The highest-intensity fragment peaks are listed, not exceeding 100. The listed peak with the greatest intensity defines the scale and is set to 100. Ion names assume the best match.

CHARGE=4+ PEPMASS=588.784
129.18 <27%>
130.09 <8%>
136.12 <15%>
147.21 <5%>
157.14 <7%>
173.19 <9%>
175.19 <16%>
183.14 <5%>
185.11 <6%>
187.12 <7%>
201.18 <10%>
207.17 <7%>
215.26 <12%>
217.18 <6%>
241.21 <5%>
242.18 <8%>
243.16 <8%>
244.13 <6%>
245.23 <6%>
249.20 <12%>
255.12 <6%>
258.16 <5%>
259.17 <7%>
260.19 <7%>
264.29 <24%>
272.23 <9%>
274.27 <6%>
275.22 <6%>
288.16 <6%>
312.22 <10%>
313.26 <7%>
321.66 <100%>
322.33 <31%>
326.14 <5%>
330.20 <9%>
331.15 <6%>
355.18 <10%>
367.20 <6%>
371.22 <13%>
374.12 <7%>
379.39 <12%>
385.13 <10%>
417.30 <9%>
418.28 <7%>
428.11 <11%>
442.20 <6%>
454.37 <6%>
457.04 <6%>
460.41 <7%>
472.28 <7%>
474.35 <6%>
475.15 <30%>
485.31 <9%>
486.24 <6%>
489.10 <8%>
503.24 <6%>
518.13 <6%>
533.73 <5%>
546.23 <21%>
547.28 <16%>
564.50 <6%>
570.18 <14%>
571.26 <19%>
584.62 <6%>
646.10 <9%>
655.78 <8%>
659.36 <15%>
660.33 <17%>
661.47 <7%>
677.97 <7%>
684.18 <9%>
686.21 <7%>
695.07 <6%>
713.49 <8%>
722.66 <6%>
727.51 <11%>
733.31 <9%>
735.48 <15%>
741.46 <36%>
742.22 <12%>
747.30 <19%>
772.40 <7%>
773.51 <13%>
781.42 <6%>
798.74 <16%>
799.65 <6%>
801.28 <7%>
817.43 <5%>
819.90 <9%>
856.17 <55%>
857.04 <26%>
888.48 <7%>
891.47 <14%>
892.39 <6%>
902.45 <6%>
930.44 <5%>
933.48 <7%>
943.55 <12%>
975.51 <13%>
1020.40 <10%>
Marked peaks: 175.19 -> y1 +R; 272.23 -> y2 +P; 321.66 -> y6^2; 773.51 -> y7 +M; 933.48 -> y8 +C[Carbamidomethyl]; 975.51 -> y18^2; 243.16 -> b2 +EL; 660.33 -> b6; 747.30 -> b7 +S; 856.17 -> b15^2; 385.13 -> b3-H2O; 442.20 -> b4-H2O; 215.26 -> a2
Sequence: ELC[Carbamidomethyl]GLSSVANLM[Oxidation]QC[Carbamidomethyl]MLAVSPR, leaning, 75% or ELC[Carbamidomethyl]GLSSVANLMQC[Carbamidomethyl]M[Oxidation]LAVSPR, doubtful, 25%
Protein: Inactive phospholipase C-like protein 2 (PLCL2, Q9UPR0); Organism: Homo sapiens

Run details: The material is from Homo sapiens. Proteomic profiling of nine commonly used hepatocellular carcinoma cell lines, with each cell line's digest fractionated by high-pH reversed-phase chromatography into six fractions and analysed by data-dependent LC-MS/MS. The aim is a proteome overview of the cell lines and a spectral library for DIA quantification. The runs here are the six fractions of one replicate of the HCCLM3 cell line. Recorded for this sample: run type: fraction series; strain: HCCLM3; material: cultured cells; health: hepatocellular carcinoma; medium: DMEM with 10% fetal bovine serum; extract: whole-cell lysate tryptic peptides, high-pH reversed-phase fractionated; fraction: 1. Protein cleavage by trypsin. For these measurements the instrument was Q Exactive HF and fragmentation was done by HCD. Fragment tolerance: 0.5 m/z.